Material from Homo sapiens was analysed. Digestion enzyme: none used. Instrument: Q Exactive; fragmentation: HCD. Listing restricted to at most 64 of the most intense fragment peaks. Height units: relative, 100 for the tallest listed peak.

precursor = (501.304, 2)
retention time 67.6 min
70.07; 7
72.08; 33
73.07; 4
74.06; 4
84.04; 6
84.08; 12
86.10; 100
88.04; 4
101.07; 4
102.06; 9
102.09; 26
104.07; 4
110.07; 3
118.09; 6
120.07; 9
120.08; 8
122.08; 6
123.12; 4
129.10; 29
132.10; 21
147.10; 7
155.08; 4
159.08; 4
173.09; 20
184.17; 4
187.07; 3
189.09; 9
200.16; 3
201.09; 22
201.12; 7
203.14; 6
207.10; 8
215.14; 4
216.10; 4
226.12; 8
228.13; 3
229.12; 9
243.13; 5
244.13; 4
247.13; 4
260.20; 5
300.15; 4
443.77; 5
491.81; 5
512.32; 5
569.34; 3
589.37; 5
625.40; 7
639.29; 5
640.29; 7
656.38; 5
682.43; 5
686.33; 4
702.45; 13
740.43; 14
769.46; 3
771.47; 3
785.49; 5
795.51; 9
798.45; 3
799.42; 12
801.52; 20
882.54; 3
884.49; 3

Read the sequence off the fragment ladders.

At charge 2+, a precursor m/z of 501.304 gives a neutral mass of 1000.593 Da.

Series: y; read from: C-terminus; start: water plus a proton (19.018):
y1 120.07: +101.05 = T
y2 207.10: +87.03 = S
y(n) 589.37: +382.27 = an open gap
y(n) 702.45: +113.08 = L/I
y(n) 801.52: +99.07 = V
From the final y ion to the whole peptide (MH+): 200.08 = a gap that could be A + E, or C + P

The b series goes from the N-terminus, and its starting value is a proton (1.007):
b2 201.09: +200.08 = a gap that could be A + E
b3 300.15: +99.06 = V
b5 569.34: +269.19 = a gap that could be L/I + R
b6 682.43: +113.09 = L/I
b7 795.51: +113.08 = L/I
b8 882.54: +87.03 = S
Last b ion to whole peptide (MH+, less water): 101.05 = T

Given the precursor mass, the b ion at 569.34 and the y ion at 589.37 break bonds that are 156.10 apart: R

These singly charged ions give only part of the sequence: [200.08]VLRLLST. L is written for L/I.

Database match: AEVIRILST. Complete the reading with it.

200.08 = AE (calculated 200.080)
The whole peptide comes to 1000.592 Da, against 1000.593 measured.

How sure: secure
Peak labels:
mz,ion
86.10,immonium L/I
72.08,immonium V
201.09,b2+
801.52,y7+
173.09,a2+
702.45,y6+
102.06,y1-H2O+
189.09,y2-H2O+
795.51,b7+
120.07,y1+
229.12,internal EV
207.10,y2+
201.12,internal LS
84.04,immonium E-H2O
682.43,b6+
589.37,y5+
74.06,immonium T
300.15,b3+
882.54,b8+
569.34,b5+